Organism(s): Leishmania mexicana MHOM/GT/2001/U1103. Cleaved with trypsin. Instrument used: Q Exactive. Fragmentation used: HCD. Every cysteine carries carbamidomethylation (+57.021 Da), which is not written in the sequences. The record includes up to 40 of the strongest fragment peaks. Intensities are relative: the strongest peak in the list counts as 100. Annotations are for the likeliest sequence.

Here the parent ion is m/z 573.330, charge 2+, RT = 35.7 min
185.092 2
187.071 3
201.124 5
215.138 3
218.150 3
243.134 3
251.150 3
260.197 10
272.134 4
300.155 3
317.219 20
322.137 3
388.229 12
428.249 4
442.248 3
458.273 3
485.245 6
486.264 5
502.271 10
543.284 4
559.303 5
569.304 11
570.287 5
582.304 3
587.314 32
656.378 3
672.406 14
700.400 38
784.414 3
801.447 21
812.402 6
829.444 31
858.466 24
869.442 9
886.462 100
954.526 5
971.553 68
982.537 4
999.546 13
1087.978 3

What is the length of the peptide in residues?
The peptide has 10 residues.

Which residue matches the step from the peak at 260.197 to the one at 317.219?
Observed difference: 57.022. Matching residue: glycine (G). Residue mass: 57.021.

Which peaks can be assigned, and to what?
260.197 is y(2), 317.219 is y(3), 486.264 is b(4), 587.314 is b(5), 700.400 is b(6), 829.444 is b(7), 886.462 is b(8), 999.546 is b(9), 428.249 is y(4)-H2O, 569.304 is b(5)-H2O, 570.287 is b(5)-NH3, 869.442 is b(8)-NH3, 458.273 is a(4), 672.406 is a(6), 801.447 is a(7), 858.466 is a(8), 971.553 is a(9), 187.071 is int(EG), 201.124 is int(SL), 215.138 is int(LT), 243.134 is int(LE), 300.155 is int(LEG)

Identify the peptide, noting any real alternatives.
RESLTLEGIK (almost certain, 99%)

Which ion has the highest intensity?
The peak at m/z 886.462 comes from b(8), that is, the first 8 residues (RESLTLEG), charge 1+.